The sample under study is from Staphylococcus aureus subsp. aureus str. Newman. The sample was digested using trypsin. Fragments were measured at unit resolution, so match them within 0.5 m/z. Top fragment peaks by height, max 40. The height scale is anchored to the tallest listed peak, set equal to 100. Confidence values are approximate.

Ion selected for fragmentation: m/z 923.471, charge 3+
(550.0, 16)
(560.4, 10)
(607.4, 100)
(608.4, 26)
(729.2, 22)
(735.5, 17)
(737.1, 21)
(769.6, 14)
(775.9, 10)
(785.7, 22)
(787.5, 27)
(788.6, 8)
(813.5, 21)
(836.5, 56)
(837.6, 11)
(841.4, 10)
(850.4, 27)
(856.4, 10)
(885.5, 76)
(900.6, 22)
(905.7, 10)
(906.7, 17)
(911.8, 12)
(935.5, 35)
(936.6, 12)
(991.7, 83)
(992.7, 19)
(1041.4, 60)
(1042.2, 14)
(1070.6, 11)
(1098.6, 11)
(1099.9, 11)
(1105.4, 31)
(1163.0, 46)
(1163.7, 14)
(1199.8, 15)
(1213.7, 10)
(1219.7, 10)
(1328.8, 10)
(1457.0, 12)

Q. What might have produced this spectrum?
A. DSEIDKVLGLELGADDYVTKPFSTR
P(correct): 99%
Runners-up: none

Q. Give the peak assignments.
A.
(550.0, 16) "y9++"
(560.4, 10) "b5"
(607.4, 100) "y5"
(608.4, 26) "y5 iso1"
(729.2, 22) "y13++"
(735.5, 17) "y6"
(737.1, 21) "?"
(769.6, 14) "b15-H2O++ or y21-H2O+++"
(775.9, 10) "?"
(785.7, 22) "y14++"
(787.5, 27) "b7"
(788.6, 8) "b7 iso1"
(813.5, 21) "y22+++"
(836.5, 56) "y7"
(837.6, 11) "y7 iso1"
(841.4, 10) "?"
(850.4, 27) "y15++ or y23-H2O+++"
(856.4, 10) "y23+++"
(885.5, 76) "y24+++"
(900.6, 22) "b8"
(905.7, 10) "?"
(906.7, 17) "y16++"
(911.8, 12) "?"
(935.5, 35) "y8 or y17++"
(936.6, 12) "?"
(991.7, 83) "y18++"
(992.7, 19) "?"
(1041.4, 60) "y19++"
(1042.2, 14) "?"
(1070.6, 11) "b10"
(1098.6, 11) "y9"
(1099.9, 11) "?"
(1105.4, 31) "y20++"
(1163.0, 46) "y21++"
(1163.7, 14) "?"
(1199.8, 15) "b11"
(1213.7, 10) "y10"
(1219.7, 10) "?"
(1328.8, 10) "y11"
(1457.0, 12) "?"

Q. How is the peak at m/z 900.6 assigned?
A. The signal at m/z 900.6 corresponds to b8, namely the first 8 residues (DSEIDKVL), charge 1+.

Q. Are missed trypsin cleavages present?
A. It contains 1, located after K6.

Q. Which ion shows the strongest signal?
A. m/z 607.4, ion y5, the last 5 residues (PFSTR), charge 1+.

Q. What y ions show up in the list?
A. y5, y6, y7, y9, y10, y11, y13, y14, y16, y18, y19, y20, y21, y22, y23 and y24.